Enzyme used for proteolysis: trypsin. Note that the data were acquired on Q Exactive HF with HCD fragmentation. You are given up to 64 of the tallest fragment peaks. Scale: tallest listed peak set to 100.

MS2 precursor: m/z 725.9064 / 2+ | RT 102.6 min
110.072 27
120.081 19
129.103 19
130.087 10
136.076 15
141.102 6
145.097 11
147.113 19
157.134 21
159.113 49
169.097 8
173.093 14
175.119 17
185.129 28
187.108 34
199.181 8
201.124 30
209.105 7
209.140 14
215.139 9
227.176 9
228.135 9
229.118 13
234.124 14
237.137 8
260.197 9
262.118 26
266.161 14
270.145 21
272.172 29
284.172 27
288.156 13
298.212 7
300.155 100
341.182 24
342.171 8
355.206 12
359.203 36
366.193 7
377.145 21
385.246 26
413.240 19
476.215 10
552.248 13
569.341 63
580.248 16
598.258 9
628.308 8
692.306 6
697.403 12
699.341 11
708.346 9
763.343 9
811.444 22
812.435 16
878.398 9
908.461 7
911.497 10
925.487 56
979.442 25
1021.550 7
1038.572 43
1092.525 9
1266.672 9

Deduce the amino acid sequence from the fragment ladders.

Since the precursor at m/z 725.9064 has charge 2+, its neutral mass is 1449.798 Da.

y ladder from the C-terminus, baseline water + proton = 19.018:
y1 175.119: +156.101 = R
y2 272.172: +97.053 = P
y3 359.203: +87.031 = S
y5 569.341: +210.138 = possibly L/I + P (order not shown)
y6 697.403: +128.062 = Q
y7 811.444: +114.041 = N
y8 925.487: +114.043 = N
y9 1038.572: +113.085 = L/I
y11 1266.672: +228.100 = possibly D + L/I, or E + V, or M + P, or N + N (order not shown)
Step from the final y ion to the whole peptide (MH+): 184.13 = possibly A + L/I (order not shown)

Starting from a proton (1.007), the b series reads from the N-terminus:
b2 185.129: +184.122 = possibly A + L/I (order not shown)
b3 300.155: +115.026 = D
b4 413.240: +113.085 = L/I

These singly charged ions give only part of the sequence: (184.122 Da)DLLNNQ(210.138 Da)SPR. Leu and Ile weigh the same, so both are written L.

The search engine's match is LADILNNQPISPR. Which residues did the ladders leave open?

LA accounts for the 184.122 gap (calc. 184.121).
PI accounts for the 210.138 gap (calc. 210.137).
Total: 1449.794 Da calculated, 1449.798 Da from the precursor.

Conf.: high, 99%
Assignments: 300.155 (b3), 569.341 (y5), 925.487 (y8), 1038.572 (y9), 359.203 (y3), 272.172 (y2), 185.129 (b2), 385.246 (a4), 811.444 (y7), 157.134 (a2), 413.240 (b4), 175.119 (y1), 697.403 (y6), 1266.672 (y11), 908.461 (y8-NH3), 1021.550 (y9-NH3)
Probable co-eluting peptide: SVTAITNDMEELK/2 at m/z 725.86, with 147.113 (y1), 187.108 (b2), 260.197 (y2), 288.156 (b3), 878.398 (y7), 979.442 (y8), 1092.525 (y9)